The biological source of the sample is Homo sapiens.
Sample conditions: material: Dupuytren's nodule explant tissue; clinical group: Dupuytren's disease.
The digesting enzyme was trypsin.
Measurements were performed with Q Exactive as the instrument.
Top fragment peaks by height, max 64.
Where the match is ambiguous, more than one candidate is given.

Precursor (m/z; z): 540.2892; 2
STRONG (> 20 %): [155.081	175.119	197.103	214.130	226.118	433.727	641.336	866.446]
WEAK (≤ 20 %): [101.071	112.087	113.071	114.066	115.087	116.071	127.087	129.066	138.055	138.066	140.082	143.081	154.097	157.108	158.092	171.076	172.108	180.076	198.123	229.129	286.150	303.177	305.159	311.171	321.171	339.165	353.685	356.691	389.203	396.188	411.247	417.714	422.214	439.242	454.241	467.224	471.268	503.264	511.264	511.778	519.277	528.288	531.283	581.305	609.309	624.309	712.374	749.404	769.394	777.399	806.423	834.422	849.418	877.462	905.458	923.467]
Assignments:
* 112.087 = imm. R-NH3
* 127.087 = internal-PG-CO
* 155.081 = internal-PG
* 157.108 = y1-H2O
* 158.092 = y1-NH3
* 175.119 = y1
* 197.103 = b2-NH3
* 214.130 = b2
* 433.727 = y9++
* 531.283 = parent-H2O++
* 849.418 = y9-NH3
* 866.446 = y9
* 877.462 = a10
* 905.458 = b10
* 923.467 = y10
Suggested sequence: RGSPAPANPGR
Confidence in the match: 0.30
Could also be: RATERFSGR [0.05]
More than one sequence is compatible with the scan.